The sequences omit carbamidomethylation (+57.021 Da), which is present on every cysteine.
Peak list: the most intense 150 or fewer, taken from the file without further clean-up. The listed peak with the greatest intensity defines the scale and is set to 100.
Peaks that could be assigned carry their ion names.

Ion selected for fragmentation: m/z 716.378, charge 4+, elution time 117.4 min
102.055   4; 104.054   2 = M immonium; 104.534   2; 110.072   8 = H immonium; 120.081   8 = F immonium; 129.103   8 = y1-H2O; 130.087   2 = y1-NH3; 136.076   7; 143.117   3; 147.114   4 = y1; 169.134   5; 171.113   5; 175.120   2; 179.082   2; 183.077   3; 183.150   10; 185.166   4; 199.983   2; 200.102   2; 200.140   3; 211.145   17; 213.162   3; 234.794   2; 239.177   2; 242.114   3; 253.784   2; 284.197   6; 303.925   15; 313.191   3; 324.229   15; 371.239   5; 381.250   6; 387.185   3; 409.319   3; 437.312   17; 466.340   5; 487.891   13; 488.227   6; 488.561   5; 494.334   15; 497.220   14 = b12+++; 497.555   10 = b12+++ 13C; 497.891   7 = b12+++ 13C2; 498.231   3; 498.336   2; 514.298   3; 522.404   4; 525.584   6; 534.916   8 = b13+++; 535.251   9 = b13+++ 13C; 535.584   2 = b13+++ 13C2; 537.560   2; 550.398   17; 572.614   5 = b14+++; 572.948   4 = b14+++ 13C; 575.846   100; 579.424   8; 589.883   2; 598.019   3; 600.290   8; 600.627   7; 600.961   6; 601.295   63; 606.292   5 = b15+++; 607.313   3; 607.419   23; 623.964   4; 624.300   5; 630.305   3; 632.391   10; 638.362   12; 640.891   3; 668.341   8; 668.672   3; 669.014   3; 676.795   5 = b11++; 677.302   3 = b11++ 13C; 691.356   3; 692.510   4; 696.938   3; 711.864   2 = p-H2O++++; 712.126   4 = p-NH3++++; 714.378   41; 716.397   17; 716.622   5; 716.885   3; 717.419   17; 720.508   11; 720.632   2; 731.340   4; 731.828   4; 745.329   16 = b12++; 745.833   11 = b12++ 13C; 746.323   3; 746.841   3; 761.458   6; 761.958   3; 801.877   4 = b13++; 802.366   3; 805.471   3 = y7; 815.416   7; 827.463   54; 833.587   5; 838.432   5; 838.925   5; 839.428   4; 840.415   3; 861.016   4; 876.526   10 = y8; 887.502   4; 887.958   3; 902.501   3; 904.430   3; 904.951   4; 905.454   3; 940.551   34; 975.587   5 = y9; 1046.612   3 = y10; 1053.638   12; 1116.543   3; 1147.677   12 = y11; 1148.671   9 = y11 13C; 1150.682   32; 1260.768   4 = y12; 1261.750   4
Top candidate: RFDHMQQHSGQHLITAVADLLFGLK
Match probability: 90%
Chemical formula: C128H200N38O35S; Cleavages seen: 9 of 24; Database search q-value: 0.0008; Neutral mass: 2861.483 Da; Residues the ladder does not order: R1-Q11, D19-L24

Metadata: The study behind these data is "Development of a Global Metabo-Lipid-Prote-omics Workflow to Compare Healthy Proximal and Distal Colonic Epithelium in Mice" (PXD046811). Sample organism: Mus musculus. Conditions of this sample: genotype: wild type; health: healthy. enzyme=trypsin. Spectra from Q Exactive HF-X, fragmentation method HCD.